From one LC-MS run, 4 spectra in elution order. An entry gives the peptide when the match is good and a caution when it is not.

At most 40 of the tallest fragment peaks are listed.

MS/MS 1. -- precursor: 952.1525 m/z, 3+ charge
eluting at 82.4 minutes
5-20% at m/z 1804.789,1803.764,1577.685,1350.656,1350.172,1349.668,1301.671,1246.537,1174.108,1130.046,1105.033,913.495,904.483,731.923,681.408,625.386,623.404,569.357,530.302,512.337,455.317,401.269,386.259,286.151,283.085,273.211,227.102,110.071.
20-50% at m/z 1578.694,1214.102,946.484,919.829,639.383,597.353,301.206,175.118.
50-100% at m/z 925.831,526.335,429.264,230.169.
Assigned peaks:
y1 175.118
PE internal 227.102
cleaved tag 230.169
a1 273.211
y2-NH3 286.151
b1 301.206
a2 401.269
b2 429.264
PK[+229.1629] internal 455.317
b6++ 526.335
y4 530.302
a4 569.357
b4 597.353
PAPK[+229.1629] internal 623.404
b8++ 639.383
PK[+229.1629]PE internal 681.408
b13-NH3++ 904.483
precursor-NH3+++ 946.484
b16-NH3++ 1105.033
y10 1246.537
y13 1577.685
y13 13C 1578.694
Best match: [+229.1629]-AQPAPK[+229.1629]PEPSFSEY[+79.9663]ASVQVQR (fairly confident)
Elemental formula: C119[13C]8H199N30[15N]2O40P; Precursor mass error: -3.9 ppm; Share of listed intensity explained: 60%; Residues whose order the peaks leave open: P3-A4, P5-K6, P7-E8, P9-F11, S12-V17, Q18-Q20

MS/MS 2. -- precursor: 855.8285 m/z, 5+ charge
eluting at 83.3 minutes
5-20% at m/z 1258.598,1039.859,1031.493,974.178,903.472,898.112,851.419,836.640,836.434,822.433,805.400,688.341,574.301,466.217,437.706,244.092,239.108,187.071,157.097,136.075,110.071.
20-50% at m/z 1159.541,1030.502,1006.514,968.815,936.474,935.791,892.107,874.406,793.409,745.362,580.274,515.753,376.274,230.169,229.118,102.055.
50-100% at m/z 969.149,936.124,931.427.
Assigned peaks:
E immonium 102.055
H immonium 110.071
Y immonium 136.075
GV internal 157.097
GE internal 187.071
VE internal 229.118
cleaved tag 230.169
NE internal 244.092
y1 376.274
b3 574.301
b5 688.341
b6 745.362
y9++ 793.409
b7 874.406
b8 931.427
y17+++ 935.791
y17+++ 13C 936.124
y18+++ 968.815
y18+++ 13C 969.149
y19+++ 1006.514
b9 1030.502
b10 1159.541
b11 1258.598
Best match: [+229.1629]-NETGGGEGVEVLVNEPYEK[+229.1629]DDGEK[+229.1629]GQY[+79.9663]THK[+229.1629] (leaning) / [+229.1629]-NETGGGEGVEVLVNEPYEK[+229.1629]DDGEK[+229.1629]GQYT[+79.9663]HK[+229.1629] (doubtful)
The peaks do not settle the modification site.

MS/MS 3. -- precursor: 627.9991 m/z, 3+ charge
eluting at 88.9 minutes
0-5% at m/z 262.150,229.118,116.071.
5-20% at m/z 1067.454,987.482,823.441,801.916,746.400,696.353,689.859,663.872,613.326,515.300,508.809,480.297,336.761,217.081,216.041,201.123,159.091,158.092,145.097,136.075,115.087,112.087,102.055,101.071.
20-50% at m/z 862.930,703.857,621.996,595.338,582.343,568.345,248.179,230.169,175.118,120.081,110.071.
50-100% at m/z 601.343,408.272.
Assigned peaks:
R-NH3 immonium 112.087
F immonium 120.081
Y immonium 136.075
y1-NH3 158.092
y1 175.118
LD-CO internal 201.123
Y(ph) immonium 216.041
LD internal 229.118
cleaved tag 230.169
y2 262.150
b3++ 408.272
b5++ 480.297
b6++ 508.809
b7++ 582.343
precursor-H3PO4+++ 595.338
precursor-H2O+++ 621.996
b8++ 703.857
b10-H2O++ 801.916
y9 1067.454
Best match: [+229.1629]-K[+229.1629]LDSGGFY[+79.9663]ITSR (confident)
Elemental formula: C76[13C]8H135N18[15N]2O26P; Precursor mass error: -2.6 ppm; Share of listed intensity explained: 58%; Residues whose order the peaks leave open: K1-D3, S4-G5, I9-T10

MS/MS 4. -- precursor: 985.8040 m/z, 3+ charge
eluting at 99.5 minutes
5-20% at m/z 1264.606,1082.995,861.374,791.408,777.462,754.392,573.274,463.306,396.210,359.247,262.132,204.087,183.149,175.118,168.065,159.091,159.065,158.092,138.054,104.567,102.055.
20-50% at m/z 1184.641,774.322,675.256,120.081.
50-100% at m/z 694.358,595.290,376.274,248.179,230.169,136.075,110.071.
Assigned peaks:
E immonium 102.055
H immonium 110.071
F immonium 120.081
Y immonium 136.075
cleaved tag 230.169
y1-NH3 359.247
y1 376.274
y2 463.306
b3 595.290
b4 694.358
y5 777.462
b5 791.408
y16++ 1082.995
y8 1264.606
Best match: [+229.1629]-SYDVPPPPMEPDHPFY[+79.9663]SNISK[+229.1629] (fairly confident)
Elemental formula: C127[13C]8H198N27[15N]2O41PS; Precursor mass error: -2.2 ppm; Share of listed intensity explained: 63%; Residues whose order the peaks leave open: S1-D3, P6-H13, P14-Y16, S17-I19

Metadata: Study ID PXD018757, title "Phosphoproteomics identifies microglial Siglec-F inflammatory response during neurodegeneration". The sample was obtained from Mus musculus. The sample: method: TMT labelled, phosphopeptide enrichment, LC-MS/MS; extract: phosphotyrosine enrichment. The enzyme used for digestion was trypsin. Fragmentation by HCD.